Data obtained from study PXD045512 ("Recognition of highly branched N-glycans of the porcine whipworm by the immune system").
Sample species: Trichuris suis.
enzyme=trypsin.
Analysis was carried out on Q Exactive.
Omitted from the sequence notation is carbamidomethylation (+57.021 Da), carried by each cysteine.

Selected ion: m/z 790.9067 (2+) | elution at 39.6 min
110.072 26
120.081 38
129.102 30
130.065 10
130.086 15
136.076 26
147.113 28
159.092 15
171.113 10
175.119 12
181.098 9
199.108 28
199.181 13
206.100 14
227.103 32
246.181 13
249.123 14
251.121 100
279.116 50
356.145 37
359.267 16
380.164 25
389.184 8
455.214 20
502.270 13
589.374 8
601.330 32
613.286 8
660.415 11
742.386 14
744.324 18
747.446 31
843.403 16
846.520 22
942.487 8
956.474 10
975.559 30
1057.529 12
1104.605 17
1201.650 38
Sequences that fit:
1) MFTPEEVSAMVLVK: 99%
Molecular formula: C71H117N15O21S2 | Monoisotopic mass: 1579.7990 Da | Mass error: -0.1 ppm | Backbone bonds with an ion: 11 of 13 | Taxon: Trichuris suis | Precursor neutral mass: 1579.799 Da
Assigned peaks: a2+ (251.121) | b2+ (279.116) | y11+ (1201.650) | imm F (120.081) | internal PEE (356.145) | y11++ (601.330) | internal PE (227.103) | y7+ (747.446) | y1-H2O+ (129.102) | y9+ (975.559) | y1+ (147.113) | internal TP (199.108) | b3+ (380.164) | y8+ (846.520) | internal PEEV (455.214) | y10+ (1104.605) | y3+ (359.267) | y1-NH3+ (130.086) | internal FT (249.123) | y2+ (246.181) | y6+ (660.415) | internal TP-CO (171.113) | internal TP-H2O (181.098) | internal VSAM (389.184) | internal PEEVSA (613.286) | y5+ (589.374)